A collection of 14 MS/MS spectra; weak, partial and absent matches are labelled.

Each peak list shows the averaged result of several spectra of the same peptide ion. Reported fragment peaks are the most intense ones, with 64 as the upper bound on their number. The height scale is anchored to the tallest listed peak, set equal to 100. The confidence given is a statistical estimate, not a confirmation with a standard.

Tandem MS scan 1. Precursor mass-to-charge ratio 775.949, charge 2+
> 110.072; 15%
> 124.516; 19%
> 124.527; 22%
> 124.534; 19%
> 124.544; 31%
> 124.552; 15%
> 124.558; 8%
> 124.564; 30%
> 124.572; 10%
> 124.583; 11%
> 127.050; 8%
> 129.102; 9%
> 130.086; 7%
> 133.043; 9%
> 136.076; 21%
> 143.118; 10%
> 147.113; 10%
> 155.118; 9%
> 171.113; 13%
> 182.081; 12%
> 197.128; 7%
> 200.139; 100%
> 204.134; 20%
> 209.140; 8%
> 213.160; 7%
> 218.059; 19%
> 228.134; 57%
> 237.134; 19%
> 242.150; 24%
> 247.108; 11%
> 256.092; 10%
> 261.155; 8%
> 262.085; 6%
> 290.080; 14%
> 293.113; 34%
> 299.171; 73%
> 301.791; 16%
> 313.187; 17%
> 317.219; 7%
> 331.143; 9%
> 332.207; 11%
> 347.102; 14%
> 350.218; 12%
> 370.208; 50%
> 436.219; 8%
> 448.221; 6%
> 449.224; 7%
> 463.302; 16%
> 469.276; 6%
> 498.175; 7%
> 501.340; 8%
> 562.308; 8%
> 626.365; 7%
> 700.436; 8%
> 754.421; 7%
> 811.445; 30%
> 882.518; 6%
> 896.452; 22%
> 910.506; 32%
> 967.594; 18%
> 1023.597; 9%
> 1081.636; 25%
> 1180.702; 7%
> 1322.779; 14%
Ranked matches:
* [Carboxymethyl]-AVAAVNGPIAQALIGK (90%)
Fragment assignments: y1 +K 147.113, y2 +G 204.134, y3 +I 317.219, y5 +AL 501.340, y7 +AQ 700.436, y10 +GPI 967.594, y11 +N 1081.636, y12 +V 1180.702, y14 +AA 1322.779, y1-H2O 129.102, y1-NH3 130.086

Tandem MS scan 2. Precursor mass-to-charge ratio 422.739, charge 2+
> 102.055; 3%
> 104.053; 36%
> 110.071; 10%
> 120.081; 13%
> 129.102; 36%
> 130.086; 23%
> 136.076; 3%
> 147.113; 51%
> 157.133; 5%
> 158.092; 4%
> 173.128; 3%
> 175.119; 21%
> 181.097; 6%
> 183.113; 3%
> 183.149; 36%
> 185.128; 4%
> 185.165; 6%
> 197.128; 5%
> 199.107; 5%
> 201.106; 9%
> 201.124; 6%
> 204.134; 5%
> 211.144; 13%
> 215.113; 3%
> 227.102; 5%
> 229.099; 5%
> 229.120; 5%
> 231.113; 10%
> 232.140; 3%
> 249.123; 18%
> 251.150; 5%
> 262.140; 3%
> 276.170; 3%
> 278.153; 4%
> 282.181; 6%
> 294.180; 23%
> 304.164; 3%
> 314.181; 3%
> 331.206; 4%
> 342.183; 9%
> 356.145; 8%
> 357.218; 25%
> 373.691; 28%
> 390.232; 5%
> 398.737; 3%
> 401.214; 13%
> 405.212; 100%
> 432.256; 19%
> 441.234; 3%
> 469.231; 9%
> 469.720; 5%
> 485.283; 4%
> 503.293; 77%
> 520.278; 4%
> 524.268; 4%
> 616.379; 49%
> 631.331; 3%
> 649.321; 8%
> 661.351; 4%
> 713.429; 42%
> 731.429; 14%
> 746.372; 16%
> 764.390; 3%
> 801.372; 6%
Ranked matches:
* MPIATVGR (99%)
Fragment assignments: y1 +R 175.119, y2 +G 232.140, y3 +V 331.206, y4 +T 432.256, y5 +A 503.293, y6 +I 616.379, y7 +P 713.429, y7^2+ 357.218, b2 +MP 229.099, b3 +I 342.183, y1-NH3 158.092, y2-NH3 215.113, y5-H2O 485.283, a2 201.106, PIA internal 282.181, Imm-M 104.053

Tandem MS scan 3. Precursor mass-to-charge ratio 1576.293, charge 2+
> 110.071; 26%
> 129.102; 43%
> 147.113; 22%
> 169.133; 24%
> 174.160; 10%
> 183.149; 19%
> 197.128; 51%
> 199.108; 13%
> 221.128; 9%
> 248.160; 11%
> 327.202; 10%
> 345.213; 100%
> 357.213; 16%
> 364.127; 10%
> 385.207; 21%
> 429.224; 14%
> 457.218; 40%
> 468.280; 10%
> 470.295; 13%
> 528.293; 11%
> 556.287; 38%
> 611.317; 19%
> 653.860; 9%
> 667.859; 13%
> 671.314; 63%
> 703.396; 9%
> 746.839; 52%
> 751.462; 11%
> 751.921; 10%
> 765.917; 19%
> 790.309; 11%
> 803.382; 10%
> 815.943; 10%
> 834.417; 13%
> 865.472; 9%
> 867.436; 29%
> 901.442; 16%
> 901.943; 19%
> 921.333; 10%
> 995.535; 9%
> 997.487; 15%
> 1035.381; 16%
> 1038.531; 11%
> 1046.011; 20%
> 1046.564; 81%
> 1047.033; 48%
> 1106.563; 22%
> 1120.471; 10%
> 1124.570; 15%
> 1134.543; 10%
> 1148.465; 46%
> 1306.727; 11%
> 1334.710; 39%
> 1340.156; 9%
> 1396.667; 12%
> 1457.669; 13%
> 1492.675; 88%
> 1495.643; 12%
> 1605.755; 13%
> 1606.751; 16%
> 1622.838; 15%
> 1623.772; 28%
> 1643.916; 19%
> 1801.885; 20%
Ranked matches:
* TFAHVDPVKEPIP[Oxidation]VIPTC[Carbamidomethyl]HYMMGGIPTK (75%)
* TFAHVDPVKEP[Oxidation]IPVIPTC[Carbamidomethyl]HYMMGGIPTK (15%)
* TFAHVDPVKEPIPVIPTC[Carbamidomethyl]H[Oxidation]YMMGGIPTK (5%)
Too few site-determining ions to place the modification firmly.
Fragment assignments (top candidate): y1 +K 147.113, y2 +T 248.160, y3 +P 345.213, y8 834.417, y9 +Y 997.487, y10 +H 1134.543, y13 +PTC[Carbamidomethyl] 1492.675, y14 +I 1605.755, y14^2+ 803.382, b4 457.218, b5 +V 556.287, b6 +D 671.314, b8 +PV 867.436, b9 +K 995.535, b10 +E 1124.570, b12 +PI 1334.710, y1-H2O 129.102, y3-H2O 327.202, b10-H2O 1106.563, a2 221.128, a4 429.224, a5 528.293, a12 1306.727, PV-CO internal 169.133, PV internal 197.128, PT internal 199.108, VKE internal 357.213, KEPI internal 468.280, PTC[Carbamidomethyl]HYM internal 790.309, Imm-H 110.071, y14 13C 1606.751

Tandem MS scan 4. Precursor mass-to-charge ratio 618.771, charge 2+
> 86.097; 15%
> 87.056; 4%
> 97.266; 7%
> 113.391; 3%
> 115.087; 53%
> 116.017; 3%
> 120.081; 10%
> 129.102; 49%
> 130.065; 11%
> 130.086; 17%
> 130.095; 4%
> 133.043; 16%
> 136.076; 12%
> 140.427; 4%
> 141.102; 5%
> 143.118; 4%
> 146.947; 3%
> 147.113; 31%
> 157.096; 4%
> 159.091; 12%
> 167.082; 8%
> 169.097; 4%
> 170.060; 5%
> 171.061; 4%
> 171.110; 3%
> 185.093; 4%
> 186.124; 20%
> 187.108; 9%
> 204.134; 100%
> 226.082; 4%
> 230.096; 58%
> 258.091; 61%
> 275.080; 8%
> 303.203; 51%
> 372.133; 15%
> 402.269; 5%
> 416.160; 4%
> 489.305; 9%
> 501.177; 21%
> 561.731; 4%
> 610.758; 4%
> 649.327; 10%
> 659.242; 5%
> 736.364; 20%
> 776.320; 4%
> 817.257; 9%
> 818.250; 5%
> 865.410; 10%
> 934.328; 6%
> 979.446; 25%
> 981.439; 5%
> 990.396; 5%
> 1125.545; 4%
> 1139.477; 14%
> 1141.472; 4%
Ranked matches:
* PC[Carbamidomethyl]NESC[Carbamidomethyl]SVVGK (99%)
Fragment assignments: y1 +K 147.113, y2 +G 204.134, y3 +V 303.203, y4 +V 402.269, y5 +S 489.305, y6 +C[Carbamidomethyl] 649.327, y7 +S 736.364, y8 +E 865.410, y9 +N 979.446, y10 +C[Carbamidomethyl] 1139.477, b2 +PC[Carbamidomethyl] 258.091, b3 +N 372.133, b4 +E 501.177, b8 934.328, y1-H2O 129.102, y1-NH3 130.086, y2-H2O 186.124, y2-NH3 187.108, y10-NH3^2+ 561.731, b7-H2O 817.257, b7-NH3 818.250, a2 230.096, VG internal 157.096, C[Carbamidomethyl]N internal 275.080, Imm-N 87.056, Imm-C(cam) 133.043

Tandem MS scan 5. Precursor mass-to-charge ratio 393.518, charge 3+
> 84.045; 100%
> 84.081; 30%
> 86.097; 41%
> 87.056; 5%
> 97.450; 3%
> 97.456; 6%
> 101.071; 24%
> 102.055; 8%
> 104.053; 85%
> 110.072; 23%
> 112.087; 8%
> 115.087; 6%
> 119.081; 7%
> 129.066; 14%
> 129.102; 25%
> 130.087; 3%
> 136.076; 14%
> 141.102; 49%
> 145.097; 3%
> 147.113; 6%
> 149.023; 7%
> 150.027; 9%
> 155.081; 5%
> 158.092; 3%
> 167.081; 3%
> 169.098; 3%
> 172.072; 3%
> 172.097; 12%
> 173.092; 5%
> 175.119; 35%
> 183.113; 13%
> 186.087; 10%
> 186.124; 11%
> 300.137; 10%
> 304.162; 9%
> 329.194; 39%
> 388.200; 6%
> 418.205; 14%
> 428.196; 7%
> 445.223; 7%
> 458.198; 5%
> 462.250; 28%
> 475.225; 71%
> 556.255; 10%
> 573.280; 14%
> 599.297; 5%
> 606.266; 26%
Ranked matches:
* KM[Carbamidomethyl]AGQMGNER (50%)
* [Carbamidomethyl]-KMAGQMGNER (30%)
* K[Carbamidomethyl]MAGQMGNER (20%)
Too few site-determining ions to place the modification firmly.
Fragment assignments (top candidate): y1 +R 175.119, y2 +E 304.162, y3 +N 418.205, y4 +G 475.225, y5 +M 606.266, b3 +KM[Carbamidomethyl]A 388.200, b4 +G 445.223, b5 +Q 573.280, y1-NH3 158.092, y4-NH3 458.198, b2-NH3 300.137, b4-NH3 428.196, b5-NH3 556.255, Imm-E-H2O 84.045, Imm-K-NH3 84.081, Imm-N 87.056, Imm-Q 101.071, Imm-E 102.055, Imm-M 104.053, Imm-R-NH3 112.087

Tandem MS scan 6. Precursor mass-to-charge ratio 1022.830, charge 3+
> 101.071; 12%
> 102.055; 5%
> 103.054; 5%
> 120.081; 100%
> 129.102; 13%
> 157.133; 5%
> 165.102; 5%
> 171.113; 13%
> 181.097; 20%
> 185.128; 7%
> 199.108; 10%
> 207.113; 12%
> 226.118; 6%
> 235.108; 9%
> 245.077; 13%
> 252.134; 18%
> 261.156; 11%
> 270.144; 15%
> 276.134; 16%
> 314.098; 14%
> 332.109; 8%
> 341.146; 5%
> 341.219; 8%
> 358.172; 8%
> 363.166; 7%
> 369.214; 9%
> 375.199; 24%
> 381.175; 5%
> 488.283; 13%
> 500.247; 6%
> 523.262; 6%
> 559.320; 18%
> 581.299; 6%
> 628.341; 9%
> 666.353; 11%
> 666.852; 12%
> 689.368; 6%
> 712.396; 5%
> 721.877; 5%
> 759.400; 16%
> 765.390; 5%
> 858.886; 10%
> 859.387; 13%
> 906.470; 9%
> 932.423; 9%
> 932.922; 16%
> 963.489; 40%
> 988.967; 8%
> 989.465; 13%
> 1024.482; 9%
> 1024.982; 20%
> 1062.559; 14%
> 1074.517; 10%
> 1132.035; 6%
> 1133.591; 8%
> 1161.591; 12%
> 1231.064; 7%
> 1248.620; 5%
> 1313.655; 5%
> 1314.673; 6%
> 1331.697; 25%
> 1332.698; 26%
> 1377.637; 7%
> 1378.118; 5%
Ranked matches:
* [Propionyl]-IAAGASAVM[Oxidation]VGSMLAGTEESPGEIELYQGR (50%)
* [Propionyl]-IAAGASAVMVGSM[Oxidation]LAGTEESPGEIELYQGR (35%)
Too few site-determining ions to place the modification firmly.
Fragment assignments (top candidate): y4 523.262, y6 +EL 765.390, y10 1161.591, y10^2+ 581.299, y11 +S 1248.620, b4 369.214, y19-H2O^2+ 1024.982, b14-H2O 1313.655, a4 341.219, Imm-Q 101.071, Imm-E 102.055, b14-H2O 13C 1314.673

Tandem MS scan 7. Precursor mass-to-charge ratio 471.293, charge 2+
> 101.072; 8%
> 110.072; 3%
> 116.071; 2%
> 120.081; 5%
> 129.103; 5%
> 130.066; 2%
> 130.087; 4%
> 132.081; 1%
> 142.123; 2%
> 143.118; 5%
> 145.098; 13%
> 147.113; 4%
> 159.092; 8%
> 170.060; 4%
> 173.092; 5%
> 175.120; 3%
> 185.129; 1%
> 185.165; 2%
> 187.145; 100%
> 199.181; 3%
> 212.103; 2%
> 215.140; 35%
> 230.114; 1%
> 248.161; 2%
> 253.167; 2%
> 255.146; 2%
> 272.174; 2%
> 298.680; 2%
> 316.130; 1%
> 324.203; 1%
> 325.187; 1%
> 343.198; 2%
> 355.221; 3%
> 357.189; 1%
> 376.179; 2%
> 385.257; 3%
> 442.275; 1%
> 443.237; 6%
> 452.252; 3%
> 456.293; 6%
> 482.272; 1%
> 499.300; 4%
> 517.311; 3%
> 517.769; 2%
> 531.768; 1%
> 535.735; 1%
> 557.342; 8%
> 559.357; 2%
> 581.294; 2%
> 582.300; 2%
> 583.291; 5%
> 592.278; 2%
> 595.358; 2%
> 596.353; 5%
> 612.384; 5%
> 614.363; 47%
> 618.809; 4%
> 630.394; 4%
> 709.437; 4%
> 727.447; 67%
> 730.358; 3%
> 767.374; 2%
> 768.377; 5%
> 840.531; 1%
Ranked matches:
* TLGITAPLR (55%)
* TLIGTAPLR (45%)
These differ by one swap of neighbours.
Fragment assignments (top candidate): y1 +R 175.120, y4 +APL 456.293, y7 +GIT 727.447, y8 +L 840.531, b2 +TL 215.140, y7-H2O 709.437, y7-H2O^2+ 355.221, a2 187.145, TA-CO internal 145.098, TA internal 173.092, GITA internal 343.198

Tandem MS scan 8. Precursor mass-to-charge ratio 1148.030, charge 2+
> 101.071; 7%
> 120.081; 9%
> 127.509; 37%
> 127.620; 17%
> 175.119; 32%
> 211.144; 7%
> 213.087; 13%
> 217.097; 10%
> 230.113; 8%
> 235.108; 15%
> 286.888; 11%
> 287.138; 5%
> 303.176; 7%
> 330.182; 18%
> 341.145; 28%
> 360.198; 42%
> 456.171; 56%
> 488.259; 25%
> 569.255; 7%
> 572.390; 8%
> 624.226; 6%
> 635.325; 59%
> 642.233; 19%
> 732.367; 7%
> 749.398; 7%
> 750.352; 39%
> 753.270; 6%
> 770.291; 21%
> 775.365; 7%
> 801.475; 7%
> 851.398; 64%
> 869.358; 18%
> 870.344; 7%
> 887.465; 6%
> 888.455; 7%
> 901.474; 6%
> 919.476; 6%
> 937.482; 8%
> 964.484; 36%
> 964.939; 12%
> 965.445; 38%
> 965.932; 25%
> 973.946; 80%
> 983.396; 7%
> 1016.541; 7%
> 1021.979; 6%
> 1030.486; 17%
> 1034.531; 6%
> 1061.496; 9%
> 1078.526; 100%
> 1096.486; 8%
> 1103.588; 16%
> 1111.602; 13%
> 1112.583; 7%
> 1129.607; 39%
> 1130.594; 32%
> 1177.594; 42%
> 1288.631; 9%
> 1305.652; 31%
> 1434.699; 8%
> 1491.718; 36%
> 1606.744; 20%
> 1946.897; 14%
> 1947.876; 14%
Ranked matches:
* FSLPDQ[Deamidated]DGEQVNLTDFQGQR (99%)
Fragment assignments: y1 +R 175.119, y2 +Q 303.176, y3 +G 360.198, y4 +Q 488.259, y5 +F 635.325, y6 +D 750.352, y7 +T 851.398, y8 +L 964.484, y9 +N 1078.526, y10 +V 1177.594, y11 +Q 1305.652, y12 +E 1434.699, y13 +G 1491.718, y14 +D 1606.744, y17 +PDQ[Deamidated] 1947.876, b2 +FS 235.108, y9-NH3 1061.496, y11-NH3 1288.631, y17-NH3^2+ 965.932, y18-H2O^2+ 1021.979, b2-H2O 217.097, b3-H2O 330.182, LP internal 211.144, PD internal 213.087, Imm-Q 101.071, Imm-F 120.081

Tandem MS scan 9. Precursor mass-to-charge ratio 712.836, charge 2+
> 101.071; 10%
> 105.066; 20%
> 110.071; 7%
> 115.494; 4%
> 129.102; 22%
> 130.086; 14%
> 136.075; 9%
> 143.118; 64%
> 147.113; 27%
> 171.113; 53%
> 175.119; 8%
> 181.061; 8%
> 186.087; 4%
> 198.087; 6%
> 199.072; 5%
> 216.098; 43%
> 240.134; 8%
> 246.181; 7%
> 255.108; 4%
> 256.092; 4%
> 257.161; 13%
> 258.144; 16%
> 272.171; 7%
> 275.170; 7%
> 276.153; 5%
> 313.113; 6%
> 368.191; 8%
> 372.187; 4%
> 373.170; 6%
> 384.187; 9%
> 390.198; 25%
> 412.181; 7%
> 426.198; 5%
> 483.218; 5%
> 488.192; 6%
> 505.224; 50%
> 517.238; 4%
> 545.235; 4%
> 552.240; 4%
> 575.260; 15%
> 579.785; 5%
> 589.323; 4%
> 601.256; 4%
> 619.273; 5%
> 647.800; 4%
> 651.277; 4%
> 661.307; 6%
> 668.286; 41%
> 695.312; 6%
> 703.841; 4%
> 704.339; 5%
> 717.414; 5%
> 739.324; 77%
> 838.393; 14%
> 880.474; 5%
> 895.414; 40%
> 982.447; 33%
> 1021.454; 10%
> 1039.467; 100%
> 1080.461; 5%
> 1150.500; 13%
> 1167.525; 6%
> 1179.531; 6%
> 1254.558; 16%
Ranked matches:
* GLSQGSGVAF[Oxidation]DNEK (99%)
Fragment assignments: y1 +K 147.113, y2 +E 276.153, y3 +N 390.198, y4 +D 505.224, y5 +F[Oxidation] 668.286, y6 +A 739.324, y7 +V 838.393, y8 +G 895.414, y9 +S 982.447, y10 +G 1039.467, y11 +Q 1167.525, y12 +S 1254.558, b2 +GL 171.113, b3 +S 258.144, y1-H2O 129.102, y1-NH3 130.086, y3-H2O 372.187, y3-NH3 373.170, y9-NH3^2+ 483.218, y10-H2O 1021.454, y11-NH3 1150.500, y11-H2O^2+ 575.260, y12-NH3^2+ 619.273, b3-H2O 240.134, b4-H2O 368.191, b5-NH3 426.198, a2 143.118, QG internal 186.087, SQ-H2O internal 198.087, SQ internal 216.098, Imm-Q 101.071

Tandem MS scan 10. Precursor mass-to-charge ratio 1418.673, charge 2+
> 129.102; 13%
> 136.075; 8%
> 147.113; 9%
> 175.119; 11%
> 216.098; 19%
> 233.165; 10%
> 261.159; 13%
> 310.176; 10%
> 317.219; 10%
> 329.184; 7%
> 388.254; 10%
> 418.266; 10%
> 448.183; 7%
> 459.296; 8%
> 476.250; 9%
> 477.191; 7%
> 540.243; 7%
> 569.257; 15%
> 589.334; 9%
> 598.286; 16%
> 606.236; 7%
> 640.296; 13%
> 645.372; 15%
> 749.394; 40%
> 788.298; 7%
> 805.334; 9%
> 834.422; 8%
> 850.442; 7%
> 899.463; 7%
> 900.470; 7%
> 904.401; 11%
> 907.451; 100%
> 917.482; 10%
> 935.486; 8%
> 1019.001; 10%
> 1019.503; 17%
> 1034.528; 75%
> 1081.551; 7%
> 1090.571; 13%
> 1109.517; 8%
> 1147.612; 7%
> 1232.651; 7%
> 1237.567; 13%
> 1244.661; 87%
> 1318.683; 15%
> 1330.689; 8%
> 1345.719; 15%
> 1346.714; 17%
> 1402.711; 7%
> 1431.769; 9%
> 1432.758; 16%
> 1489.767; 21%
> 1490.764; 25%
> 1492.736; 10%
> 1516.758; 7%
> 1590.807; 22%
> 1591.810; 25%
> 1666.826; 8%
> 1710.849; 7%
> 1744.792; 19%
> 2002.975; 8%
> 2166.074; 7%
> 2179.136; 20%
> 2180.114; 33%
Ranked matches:
* TDDQVIYGNNSLNASGQ[Deamidated]NAEVWAAGLK (55%)
* TDDQVIYGNNSLNASGQN[Deamidated]AEVWAAGLK (25%)
* TDDQVIYGNNSLN[Deamidated]ASGQNAEVWAAGLK (5%)
* other (15%)
Too few site-determining ions to place the modification firmly.
Fragment assignments (top candidate): y1 +K 147.113, y3 +GL 317.219, y4 +A 388.254, y5 +A 459.296, y6 +W 645.372, y12 1244.661, y14 +AS 1402.711, y15 +N 1516.758, y1-H2O 129.102, y17-NH3^2+ 850.442, y18-NH3^2+ 907.451, ASG internal 216.098, Imm-Y 136.075

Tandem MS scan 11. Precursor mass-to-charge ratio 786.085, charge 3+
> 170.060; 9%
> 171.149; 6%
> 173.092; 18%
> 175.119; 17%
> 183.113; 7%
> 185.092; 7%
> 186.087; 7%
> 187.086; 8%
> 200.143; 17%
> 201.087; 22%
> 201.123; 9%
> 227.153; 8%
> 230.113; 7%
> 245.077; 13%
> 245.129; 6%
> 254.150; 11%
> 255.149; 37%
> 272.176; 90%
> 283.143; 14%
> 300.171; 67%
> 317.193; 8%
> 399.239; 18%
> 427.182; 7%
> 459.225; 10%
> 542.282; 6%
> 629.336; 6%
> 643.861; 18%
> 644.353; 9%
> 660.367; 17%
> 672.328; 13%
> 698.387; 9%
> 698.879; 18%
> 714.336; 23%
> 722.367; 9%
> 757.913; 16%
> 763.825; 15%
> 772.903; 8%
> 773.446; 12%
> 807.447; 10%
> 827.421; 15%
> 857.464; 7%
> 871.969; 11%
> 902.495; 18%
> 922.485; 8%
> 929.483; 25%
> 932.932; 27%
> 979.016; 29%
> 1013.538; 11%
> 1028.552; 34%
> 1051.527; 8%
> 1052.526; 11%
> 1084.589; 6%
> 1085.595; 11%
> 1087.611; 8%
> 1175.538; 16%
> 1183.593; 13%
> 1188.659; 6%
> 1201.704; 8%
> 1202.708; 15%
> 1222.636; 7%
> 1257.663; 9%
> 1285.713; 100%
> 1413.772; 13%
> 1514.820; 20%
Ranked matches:
* WLVVDEVTQPTK[Carboxymethyl]EITLEAAR (90%)
Fragment assignments: y1 +R 175.119, y3 +AA 317.193, y6 +TLE 660.367, y7 +I 773.446, y8 +E 902.495, b2 +WL 300.171, b3 +V 399.239, y12-H2O^2+ 698.879, a2 272.176

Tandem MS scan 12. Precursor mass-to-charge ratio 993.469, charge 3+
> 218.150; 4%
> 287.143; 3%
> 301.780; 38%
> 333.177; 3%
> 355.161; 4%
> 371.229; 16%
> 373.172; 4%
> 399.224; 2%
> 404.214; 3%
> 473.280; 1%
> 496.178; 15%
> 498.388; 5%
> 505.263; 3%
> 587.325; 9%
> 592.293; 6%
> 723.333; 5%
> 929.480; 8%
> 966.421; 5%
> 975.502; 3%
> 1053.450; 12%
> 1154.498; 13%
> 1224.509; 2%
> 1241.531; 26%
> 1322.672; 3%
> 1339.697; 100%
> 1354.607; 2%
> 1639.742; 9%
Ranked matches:
* EFEKVASQYEKIGDISTSNEMSTADAK (90%)
Fragment assignments: y2 +AK 218.150, y3 +D 333.177, y4 +A 404.214, y5 +T 505.263, y6 +S 592.293, y7 +M 723.333, y9 +NE 966.421, y10 +S 1053.450, y11 +T 1154.498, y12 +S 1241.531, y13 +I 1354.607, y16 +IGD 1639.742, y12-NH3 1224.509, EKI internal 371.229, GDIS internal 373.172, IGDI internal 399.224

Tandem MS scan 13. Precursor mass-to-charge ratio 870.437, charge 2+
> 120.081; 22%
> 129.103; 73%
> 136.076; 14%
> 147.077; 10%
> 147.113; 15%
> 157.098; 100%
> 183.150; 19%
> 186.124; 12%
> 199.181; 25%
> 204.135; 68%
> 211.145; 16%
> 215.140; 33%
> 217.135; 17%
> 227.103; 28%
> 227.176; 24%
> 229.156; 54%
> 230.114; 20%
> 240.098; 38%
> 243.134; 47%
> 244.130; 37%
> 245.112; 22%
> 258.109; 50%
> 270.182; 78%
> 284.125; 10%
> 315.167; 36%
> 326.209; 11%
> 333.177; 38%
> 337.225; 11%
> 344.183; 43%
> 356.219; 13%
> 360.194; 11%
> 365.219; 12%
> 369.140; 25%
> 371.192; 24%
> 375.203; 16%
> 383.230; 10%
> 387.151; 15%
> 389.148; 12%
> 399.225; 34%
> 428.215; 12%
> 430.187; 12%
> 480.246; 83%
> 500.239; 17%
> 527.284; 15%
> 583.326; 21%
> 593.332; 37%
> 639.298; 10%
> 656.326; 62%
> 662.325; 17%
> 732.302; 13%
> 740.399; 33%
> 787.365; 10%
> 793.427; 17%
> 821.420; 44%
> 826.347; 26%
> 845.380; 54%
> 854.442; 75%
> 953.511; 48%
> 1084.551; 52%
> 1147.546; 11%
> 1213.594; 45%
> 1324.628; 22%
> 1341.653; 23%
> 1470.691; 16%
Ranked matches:
* [Carbamyl]-LLEQEMVNFLFEGK (99%)
Fragment assignments: y1 +K 147.113, y2 +G 204.135, y3 +E 333.177, y4 +F 480.246, y5 +L 593.332, y6 +F 740.399, y7 +N 854.442, y8 +V 953.511, y9 +M 1084.551, y10 +E 1213.594, y11 +Q 1341.653, y12 +E 1470.691, b1 +[Carbamyl]-L 157.098, b2 +L 270.182, b3 +E 399.225, b4 +Q 527.284, b5 +E 656.326, b6 +M 787.365, b9 +VNF 1147.546, y2-H2O 186.124, y3-H2O 315.167, y11-NH3 1324.628, y11-H2O^2+ 662.325, b5-NH3 639.298, a1 129.103, LE-CO internal 215.140, EQ-CO internal 230.114, EQ-H2O internal 240.098, LE internal 243.134, EQ internal 258.109, EQE-H2O internal 369.140, LEQ internal 371.192, NFL internal 375.203, EQE internal 387.151, QEM internal 389.148, LEQE internal 500.239, Imm-F 120.081

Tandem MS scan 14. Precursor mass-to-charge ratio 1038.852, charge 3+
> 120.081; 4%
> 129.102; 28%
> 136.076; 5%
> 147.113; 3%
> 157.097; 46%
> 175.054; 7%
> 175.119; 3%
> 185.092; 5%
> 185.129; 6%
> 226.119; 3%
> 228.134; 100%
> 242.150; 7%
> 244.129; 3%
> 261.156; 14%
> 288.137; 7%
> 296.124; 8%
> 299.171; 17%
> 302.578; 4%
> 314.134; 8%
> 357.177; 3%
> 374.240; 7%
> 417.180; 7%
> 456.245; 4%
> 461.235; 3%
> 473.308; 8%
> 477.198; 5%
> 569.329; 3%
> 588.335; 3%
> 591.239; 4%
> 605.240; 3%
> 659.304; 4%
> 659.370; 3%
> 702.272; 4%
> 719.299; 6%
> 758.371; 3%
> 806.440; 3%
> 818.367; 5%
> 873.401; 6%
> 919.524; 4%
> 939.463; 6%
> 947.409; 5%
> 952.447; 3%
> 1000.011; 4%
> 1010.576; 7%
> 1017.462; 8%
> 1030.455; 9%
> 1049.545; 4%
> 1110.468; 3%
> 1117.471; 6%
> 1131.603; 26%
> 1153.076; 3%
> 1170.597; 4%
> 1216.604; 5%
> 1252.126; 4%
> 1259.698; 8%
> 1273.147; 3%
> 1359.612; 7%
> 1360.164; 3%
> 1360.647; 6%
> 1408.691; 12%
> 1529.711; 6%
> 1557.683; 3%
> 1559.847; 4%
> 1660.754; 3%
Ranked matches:
* [Carbamyl]-LAAPSEYNQVEYFSNVKPDLFADVINK (99%)
Fragment assignments: y1 +K 147.113, y2 +N 261.156, y3 +I 374.240, y4 +V 473.308, y5 +D 588.335, y6 +A 659.370, y7 +F 806.440, y8 +L 919.524, y10 +PD 1131.603, y11 +K 1259.698, y14 +SNV 1559.847, y17^2+ +EYF 1000.011, y18^2+ +V 1049.545, y20^2+ +NQ 1170.597, y21^2+ +Y 1252.126, y23^2+ +SE 1360.164, y24^3+ +P 939.463, b1 +[Carbamyl]-L 157.097, b2 +A 228.134, b3 +A 299.171, b9 1017.462, y2-NH3 244.129, a1 129.102, PS internal 185.092, PSE-H2O internal 296.124, PSE internal 314.134, QVE internal 357.177, PSEY internal 477.198, PSEYN internal 591.239, PDLFAD internal 659.304, PSEYNQ internal 719.299, Imm-F 120.081, Imm-Y 136.076, y23^2+ 13C 1360.647

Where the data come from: Sample source (organism): Escherichia coli. For these spectra the fragmentation method was HCD.